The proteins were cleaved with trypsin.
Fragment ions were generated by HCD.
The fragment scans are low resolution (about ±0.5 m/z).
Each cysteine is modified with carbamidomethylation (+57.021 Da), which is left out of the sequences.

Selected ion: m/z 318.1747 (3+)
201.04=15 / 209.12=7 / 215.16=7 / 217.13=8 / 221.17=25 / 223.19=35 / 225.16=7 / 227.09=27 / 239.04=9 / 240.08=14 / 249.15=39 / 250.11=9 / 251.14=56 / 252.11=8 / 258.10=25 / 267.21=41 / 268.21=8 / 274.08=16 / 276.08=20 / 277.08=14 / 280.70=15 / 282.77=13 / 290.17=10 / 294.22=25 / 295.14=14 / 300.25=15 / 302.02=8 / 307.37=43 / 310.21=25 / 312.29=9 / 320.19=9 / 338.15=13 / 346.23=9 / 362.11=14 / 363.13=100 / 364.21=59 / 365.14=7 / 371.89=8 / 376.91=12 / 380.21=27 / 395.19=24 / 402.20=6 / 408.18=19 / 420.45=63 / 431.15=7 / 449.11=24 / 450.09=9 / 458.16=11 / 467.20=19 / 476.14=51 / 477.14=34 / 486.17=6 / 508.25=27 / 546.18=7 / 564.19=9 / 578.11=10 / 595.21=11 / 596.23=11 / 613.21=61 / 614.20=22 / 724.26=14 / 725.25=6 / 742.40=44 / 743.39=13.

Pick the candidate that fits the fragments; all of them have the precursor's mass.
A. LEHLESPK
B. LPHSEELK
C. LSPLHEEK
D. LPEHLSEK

D

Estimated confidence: confident, 99%
Fragment matches: 239.04 is b4++ or y4++, 258.10 is y2-H2O, 276.08 is y2, 307.37 is y5++, 363.13 is y3, 371.89 is y6++, 420.45 is y7++, 476.14 is y4, 613.21 is y5, 614.20 is y5 isotope, 742.40 is y6, 743.39 is y6 isotope